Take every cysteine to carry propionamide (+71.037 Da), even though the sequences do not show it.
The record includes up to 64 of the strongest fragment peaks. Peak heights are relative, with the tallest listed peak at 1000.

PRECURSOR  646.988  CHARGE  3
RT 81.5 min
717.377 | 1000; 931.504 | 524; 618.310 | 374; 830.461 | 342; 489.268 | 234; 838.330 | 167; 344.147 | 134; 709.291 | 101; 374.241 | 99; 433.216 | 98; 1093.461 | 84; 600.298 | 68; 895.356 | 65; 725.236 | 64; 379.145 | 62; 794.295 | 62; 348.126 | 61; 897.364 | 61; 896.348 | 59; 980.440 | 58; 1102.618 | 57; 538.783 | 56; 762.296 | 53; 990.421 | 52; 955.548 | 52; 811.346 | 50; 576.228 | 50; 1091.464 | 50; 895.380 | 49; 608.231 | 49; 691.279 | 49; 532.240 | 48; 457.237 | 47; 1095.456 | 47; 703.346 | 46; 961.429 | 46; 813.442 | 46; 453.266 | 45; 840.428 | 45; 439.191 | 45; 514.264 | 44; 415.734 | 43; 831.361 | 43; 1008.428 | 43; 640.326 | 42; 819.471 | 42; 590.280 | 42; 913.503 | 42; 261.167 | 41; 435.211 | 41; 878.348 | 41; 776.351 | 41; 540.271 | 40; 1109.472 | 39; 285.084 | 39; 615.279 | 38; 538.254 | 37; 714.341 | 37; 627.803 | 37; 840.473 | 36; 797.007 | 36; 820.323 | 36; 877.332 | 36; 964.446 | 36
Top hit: MTDIM[+15.9949]TEGITIVEDINK - 85% / M[+15.9949]TDIMTEGITIVEDINK - 10%
The doubt is over which residue is modified.
Formula: C81H139N19O31S2; Monoisotopic mass: 1937.9326 Da; Intensity explained: 66%; Source protein: Syntaxin-binding protein 1 (STXBP1, P61764); Residues: 47-63; Order not shown by the fragments: M1-D3, I4-M5, I15-K17
Peak annotations under the best match: 344.147 is int(VED), 348.126 is b3, 374.241 is y3, 415.734 is y7^2, 489.268 is y4, 600.298 is y5-H2O, 608.231 is b5, 618.310 is y5, 691.279 is b6-H2O, 709.291 is b6, 717.377 is y6, 813.442 is y7-NH3, 820.323 is b7-H2O, 830.461 is y7, 838.330 is b7, 877.332 is b8-H2O, 895.356 is b8, 913.503 is y8-H2O, 931.504 is y8, 980.440 is a9, 990.421 is b9-H2O, 1008.428 is b9, 1091.464 is b10-H2O, 1109.472 is b10

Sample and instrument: The sample was taken from Homo sapiens. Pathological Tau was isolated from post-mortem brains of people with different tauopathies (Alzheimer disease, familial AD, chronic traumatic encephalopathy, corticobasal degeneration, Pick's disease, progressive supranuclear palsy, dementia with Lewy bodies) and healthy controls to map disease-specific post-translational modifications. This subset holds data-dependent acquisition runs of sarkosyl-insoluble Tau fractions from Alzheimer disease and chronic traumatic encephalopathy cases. The sample: material: cerebral cortex; clinical group: chronic traumatic encephalopathy; extract: sarkosyl-insoluble fraction. The protease here was trypsin. Source instrument: timsTOF Pro.